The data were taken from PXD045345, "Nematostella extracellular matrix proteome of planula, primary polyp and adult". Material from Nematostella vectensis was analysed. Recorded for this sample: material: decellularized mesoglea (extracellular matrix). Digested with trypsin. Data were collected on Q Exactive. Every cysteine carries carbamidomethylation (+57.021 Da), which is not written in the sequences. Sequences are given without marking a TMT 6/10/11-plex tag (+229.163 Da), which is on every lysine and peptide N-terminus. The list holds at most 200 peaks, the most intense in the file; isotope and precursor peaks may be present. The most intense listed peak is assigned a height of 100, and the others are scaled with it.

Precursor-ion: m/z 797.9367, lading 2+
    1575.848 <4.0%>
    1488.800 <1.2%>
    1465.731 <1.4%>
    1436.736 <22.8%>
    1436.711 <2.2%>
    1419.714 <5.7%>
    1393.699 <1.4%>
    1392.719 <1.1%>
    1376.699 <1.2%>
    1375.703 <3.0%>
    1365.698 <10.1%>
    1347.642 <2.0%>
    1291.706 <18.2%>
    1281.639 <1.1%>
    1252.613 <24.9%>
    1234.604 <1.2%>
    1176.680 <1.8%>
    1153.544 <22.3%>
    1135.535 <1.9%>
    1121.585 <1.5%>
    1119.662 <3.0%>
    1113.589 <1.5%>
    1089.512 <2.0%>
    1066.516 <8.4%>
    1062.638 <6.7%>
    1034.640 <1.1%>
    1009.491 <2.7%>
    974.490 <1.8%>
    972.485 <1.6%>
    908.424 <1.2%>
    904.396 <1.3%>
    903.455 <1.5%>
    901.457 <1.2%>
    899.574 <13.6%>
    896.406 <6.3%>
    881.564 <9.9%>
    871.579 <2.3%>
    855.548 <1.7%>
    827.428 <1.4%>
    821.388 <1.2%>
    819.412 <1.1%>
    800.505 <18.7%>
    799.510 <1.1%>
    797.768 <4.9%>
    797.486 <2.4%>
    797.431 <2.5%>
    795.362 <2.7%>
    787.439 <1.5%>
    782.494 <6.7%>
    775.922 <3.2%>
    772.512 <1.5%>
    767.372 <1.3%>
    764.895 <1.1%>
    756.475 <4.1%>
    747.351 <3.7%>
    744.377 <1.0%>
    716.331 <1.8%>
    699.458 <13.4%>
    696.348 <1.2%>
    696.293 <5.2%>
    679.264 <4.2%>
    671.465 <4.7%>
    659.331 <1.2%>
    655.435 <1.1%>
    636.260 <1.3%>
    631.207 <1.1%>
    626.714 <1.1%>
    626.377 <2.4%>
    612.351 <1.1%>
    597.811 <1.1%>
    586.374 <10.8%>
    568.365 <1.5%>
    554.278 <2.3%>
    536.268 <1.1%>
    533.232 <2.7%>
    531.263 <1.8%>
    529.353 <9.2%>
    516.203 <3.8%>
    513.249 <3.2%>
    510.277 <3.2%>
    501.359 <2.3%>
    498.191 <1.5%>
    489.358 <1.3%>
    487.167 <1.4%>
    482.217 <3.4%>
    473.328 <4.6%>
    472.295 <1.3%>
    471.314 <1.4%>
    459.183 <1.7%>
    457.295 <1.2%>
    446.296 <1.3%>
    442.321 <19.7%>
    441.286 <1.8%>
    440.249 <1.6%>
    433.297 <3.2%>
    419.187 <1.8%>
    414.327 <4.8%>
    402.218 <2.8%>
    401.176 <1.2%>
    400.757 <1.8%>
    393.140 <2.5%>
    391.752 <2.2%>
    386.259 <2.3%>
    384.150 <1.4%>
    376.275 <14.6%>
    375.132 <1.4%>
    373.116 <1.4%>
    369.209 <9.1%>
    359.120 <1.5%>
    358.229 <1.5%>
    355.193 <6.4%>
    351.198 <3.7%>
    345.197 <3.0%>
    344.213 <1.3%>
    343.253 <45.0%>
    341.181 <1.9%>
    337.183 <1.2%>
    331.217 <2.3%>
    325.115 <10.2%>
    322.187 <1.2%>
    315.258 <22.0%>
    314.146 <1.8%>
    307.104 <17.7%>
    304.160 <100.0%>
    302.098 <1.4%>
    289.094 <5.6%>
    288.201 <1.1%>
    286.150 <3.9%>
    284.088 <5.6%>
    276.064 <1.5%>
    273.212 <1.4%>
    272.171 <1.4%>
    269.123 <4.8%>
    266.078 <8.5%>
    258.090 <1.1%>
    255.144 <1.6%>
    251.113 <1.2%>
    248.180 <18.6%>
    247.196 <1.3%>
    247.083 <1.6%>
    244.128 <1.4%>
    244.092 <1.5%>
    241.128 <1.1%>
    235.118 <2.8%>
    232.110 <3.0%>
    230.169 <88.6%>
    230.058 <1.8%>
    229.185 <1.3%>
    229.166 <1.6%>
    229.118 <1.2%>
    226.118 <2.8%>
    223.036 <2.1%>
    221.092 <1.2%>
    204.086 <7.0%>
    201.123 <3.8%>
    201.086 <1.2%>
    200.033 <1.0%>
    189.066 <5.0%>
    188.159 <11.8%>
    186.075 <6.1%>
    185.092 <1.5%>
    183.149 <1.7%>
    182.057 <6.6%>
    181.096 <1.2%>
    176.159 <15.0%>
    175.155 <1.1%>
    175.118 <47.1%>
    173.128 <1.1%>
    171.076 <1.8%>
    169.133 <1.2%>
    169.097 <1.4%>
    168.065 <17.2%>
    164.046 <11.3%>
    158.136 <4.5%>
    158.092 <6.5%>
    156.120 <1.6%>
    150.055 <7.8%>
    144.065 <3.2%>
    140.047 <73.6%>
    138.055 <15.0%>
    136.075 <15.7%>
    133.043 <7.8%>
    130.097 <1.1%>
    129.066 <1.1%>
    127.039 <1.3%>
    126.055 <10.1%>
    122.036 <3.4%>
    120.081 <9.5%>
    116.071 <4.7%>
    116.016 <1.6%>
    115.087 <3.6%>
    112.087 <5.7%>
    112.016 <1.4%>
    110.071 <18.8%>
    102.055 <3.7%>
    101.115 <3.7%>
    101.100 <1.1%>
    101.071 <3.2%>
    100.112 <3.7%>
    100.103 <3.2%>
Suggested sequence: LVSGLTVYGGDER
Chance of being right: 0.99
PTMs: only the fixed ones
Molecular formula: C67[13C]4H116N17[15N]O23
Bonds covered: 12 of 12
Observed mass: 1593.859 Da
Interpreted peaks: 175.118 y(1), 304.160 y(2), 419.187 y(3), 533.232 y(5), 696.293 y(6), 795.362 y(7), 896.406 y(8), 1009.491 y(9), 1066.516 y(10), 1153.544 y(11), 1252.613 y(12), 343.253 b(1), 442.321 b(2), 529.353 b(3), 586.374 b(4), 699.458 b(5), 800.505 b(6), 899.574 b(7), 1062.638 b(8), 1119.662 b(9), 1176.680 b(10), 1291.706 b(11), 158.092 y(1)-NH3, 286.150 y(2)-H2O, 401.176 y(3)-H2O, 459.183 y(4)-NH3, 516.203 y(5)-NH3, 679.264 y(6)-NH3, 1135.535 y(11)-H2O, 1234.604 y(12)-H2O, 568.365 b(4)-H2O, 782.494 b(6)-H2O, 881.564 b(7)-H2O, 315.258 a(1), 414.327 a(2), 501.359 a(3), 671.465 a(5), 772.512 a(6), 871.579 a(7), 1034.640 a(8), 173.128 internal-TV-CO, 201.123 internal-TV, 221.092 internal-YG, 226.118 internal-VSG-H2O, 244.128 internal-VSG, 284.088 internal-GDE-H2O, 302.098 internal-GDE, 359.120 internal-GGDE, 393.140 internal-YGGD, 102.055 imm. E, 112.087 imm. R-NH3, 136.075 imm. Y, 230.169 cleaved tag